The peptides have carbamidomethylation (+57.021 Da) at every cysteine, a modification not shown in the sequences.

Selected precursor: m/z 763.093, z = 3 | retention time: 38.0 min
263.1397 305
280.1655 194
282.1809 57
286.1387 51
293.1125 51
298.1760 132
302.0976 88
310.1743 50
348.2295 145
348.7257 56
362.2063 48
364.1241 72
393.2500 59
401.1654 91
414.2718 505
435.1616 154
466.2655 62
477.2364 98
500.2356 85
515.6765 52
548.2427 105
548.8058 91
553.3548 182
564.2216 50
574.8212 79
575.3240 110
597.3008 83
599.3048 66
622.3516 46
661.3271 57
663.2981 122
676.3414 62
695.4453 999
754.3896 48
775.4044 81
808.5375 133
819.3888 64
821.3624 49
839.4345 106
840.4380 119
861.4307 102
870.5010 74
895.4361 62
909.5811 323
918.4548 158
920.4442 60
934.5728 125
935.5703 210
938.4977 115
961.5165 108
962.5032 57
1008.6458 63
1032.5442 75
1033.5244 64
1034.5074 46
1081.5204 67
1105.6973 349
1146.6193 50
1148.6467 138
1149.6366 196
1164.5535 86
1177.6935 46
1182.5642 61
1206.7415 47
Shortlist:
- VYVDGEVVGYTPVTLPALPIGK (99%)
Mods: none
Theoretical neutral mass: 2286.2511 Da
Intensity explained: 57%
Cleavages seen: 13 of 21
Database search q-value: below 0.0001
Organism: Myxococcus xanthus
Precursor neutral mass: 2286.257 Da
Order not shown by the fragments: V1-Y2, G5-E6, P16-L18, P19-K22
Explained peaks: 263.1397 b2, 280.1655 TPV-H2O internal, 282.1809 LPA internal, 286.1387 GEV internal, 298.1760 TPV internal, 302.0976 DGE internal, 348.2295 y7²⁺, 362.2063 b3, 401.1654 VDGE internal, 414.2718 y4, 477.2364 b4, 553.3548 y11²⁺, 663.2981 b6, 695.4453 y7, 808.5375 y8, 861.4307 b8, 909.5811 y9, 918.4548 b9, 1008.6458 y10, 1081.5204 b10, 1105.6973 y11, 1164.5535 b11-H2O, 1182.5642 b11, 1206.7415 y12

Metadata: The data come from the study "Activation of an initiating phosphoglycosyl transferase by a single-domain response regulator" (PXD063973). Sample organism: Myxococcus xanthus DK 1622. Sample details: strain: DK1622 background; material: cells. Digestion enzyme: trypsin. The measurements used Orbitrap Exploris 480 as the mass spectrometer and HCD for fragmentation.